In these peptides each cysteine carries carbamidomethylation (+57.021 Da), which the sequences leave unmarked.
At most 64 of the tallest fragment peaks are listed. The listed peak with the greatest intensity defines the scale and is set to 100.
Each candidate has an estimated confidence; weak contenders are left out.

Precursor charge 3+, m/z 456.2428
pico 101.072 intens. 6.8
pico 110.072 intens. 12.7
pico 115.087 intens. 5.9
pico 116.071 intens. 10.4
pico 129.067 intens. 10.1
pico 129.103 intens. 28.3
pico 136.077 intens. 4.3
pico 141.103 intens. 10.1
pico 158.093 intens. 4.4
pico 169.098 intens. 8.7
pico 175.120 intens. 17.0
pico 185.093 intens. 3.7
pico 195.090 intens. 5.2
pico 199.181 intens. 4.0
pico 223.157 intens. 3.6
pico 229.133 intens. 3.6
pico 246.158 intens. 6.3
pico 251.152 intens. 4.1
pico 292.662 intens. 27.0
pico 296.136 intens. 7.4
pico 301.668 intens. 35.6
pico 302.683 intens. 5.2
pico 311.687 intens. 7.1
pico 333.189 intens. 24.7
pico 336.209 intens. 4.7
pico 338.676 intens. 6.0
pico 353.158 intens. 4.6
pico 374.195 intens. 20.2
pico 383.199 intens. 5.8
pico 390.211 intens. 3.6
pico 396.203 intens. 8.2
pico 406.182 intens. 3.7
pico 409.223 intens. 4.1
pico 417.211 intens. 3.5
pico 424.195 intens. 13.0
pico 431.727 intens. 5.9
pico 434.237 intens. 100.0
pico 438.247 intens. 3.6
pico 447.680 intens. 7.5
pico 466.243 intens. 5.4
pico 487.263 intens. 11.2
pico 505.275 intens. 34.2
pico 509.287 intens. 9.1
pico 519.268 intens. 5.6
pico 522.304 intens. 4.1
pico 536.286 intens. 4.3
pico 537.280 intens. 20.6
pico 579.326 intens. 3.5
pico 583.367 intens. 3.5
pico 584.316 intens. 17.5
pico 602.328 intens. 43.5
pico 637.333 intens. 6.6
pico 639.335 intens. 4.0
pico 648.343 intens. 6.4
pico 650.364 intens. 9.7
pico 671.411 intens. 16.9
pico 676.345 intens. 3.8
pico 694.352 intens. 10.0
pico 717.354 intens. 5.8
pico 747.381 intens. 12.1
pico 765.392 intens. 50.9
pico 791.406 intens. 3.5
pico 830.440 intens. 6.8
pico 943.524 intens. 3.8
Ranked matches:
* AGTGHIIDPATSAR (0.99)
Modifications: none | Molecular formula: C57H95N19O20 | Share of listed intensity explained: 79% | Bond coverage: 11 of 13 | Taxon: Homo sapiens | Order not shown by the fragments: T3-H5
Annotated peaks: y1+ 175.120, y2+ 246.158, y3+ 333.189, y4+ 434.237, y5+ 505.275, y6+ 602.328, y6++ 301.668, y7+ 717.354, y8+ 830.440, y9+ 943.524, y13++ 648.343, b2+ 129.067, b5+ 424.195, b6+ 537.280, b7+ 650.364, b8+ 765.392, b8++ 383.199, b9++ 431.727, y1-NH3+ 158.093, y2-NH3+ 229.133, y4-NH3+ 417.211, y5-H2O+ 487.263, y6-H2O+ 584.316, y6-H2O++ 292.662, y13-H2O++ 639.335, b5-H2O+ 406.182, b6-H2O+ 519.268, b8-H2O+ 747.381, b8-H2O++ 374.195, a2+ 101.072, a5+ 396.203, a6+ 509.287, internal-PA-CO 141.103, internal-PA 169.098, internal-GH 195.090, internal-HI-CO 223.157, internal-HI 251.152, internal-TGH 296.136, internal-GTGH 353.158, internal-TGHI 409.223, immonium H 110.072

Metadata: The biological source of the sample is Homo sapiens. Sample conditions: strain: HUVEC; material: endothelial cell lysate immunoprecipitate; treatment: VEGF; time: 10 min; extract: control IP (mouse IgG); method: nanoLC-MS/MS Q Exactive, label-free DDA. Peptide fragmentation: HCD.